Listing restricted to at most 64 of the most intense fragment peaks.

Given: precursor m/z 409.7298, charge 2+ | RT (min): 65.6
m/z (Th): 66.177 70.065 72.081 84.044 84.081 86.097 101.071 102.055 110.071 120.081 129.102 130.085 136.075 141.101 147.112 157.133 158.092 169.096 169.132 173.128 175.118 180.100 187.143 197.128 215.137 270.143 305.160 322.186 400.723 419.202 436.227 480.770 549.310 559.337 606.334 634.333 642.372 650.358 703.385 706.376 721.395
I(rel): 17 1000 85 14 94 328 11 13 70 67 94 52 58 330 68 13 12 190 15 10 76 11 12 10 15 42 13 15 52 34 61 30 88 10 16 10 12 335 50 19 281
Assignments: 175.12 is y1+ +R, 322.19 is y2+ +F, 436.23 is y3+ +N, 549.31 is y4+ +L, 650.36 is y5+ +T, 721.40 is y6+ +A, 169.10 is b2+ +PA, 270.14 is b3+ +T, 158.09 is y1-NH3+, 305.16 is y2-NH3+, 419.20 is y3-NH3+, 703.39 is y6-H2O+, 141.10 is a2+, 400.72 is prec-H2O++, 187.14 is int TL-CO, 197.13 is int TL-H2O, 215.14 is int TL, 70.07 is immonium P, 86.10 is immonium L/I, 120.08 is immonium F
Call: PATLNFR
Estimated probability: 0.99
Mods: none
Formula: C37H59N11O10
Error: +0.5 ppm
Intensity explained: 81%
Bond coverage: 6 of 6
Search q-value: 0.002
Protein's organism: Saccharomyces cerevisiae
Precursor neutral mass: 817.445 Da

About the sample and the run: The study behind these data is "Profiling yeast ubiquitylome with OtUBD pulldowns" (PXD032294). This sample is of Saccharomyces cerevisiae origin. Conditions of this sample: material: whole cell lysate, affinity pulldown eluate; medium: YPD; time: mid-exponential phase. Protease for the digest: trypsin. Instrument used: Q Exactive.